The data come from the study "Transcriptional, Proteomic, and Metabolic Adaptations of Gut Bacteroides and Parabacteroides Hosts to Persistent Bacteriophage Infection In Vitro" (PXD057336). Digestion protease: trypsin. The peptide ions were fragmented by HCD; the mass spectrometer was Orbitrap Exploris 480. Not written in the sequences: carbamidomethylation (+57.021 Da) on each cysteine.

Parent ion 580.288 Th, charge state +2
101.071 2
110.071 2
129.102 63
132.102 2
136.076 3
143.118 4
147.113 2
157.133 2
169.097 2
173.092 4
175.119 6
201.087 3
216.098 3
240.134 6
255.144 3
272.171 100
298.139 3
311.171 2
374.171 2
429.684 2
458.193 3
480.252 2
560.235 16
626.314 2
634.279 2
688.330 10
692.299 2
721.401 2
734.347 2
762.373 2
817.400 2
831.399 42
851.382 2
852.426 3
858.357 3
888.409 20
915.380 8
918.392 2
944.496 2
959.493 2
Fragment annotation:
m/z 175.119: y1
m/z 272.171: y2
m/z 734.347: y6
m/z 831.399: y7
m/z 959.493: y8
m/z 480.252: y8 2+
m/z 201.087: b2
m/z 626.314: b6
m/z 888.409: b8
m/z 255.144: y2-NH3
m/z 311.171: b3-H2O
m/z 240.134: b5-H2O 2+
m/z 173.092: a2
m/z 169.097: int. PA
m/z 298.139: int. PAE
m/z 560.235: int. PAEFD
First choice: AEKPAEFDPR (0.99)
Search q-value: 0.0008; Neutral mass: 1158.561 Da; Termini: one end was not made by the enzyme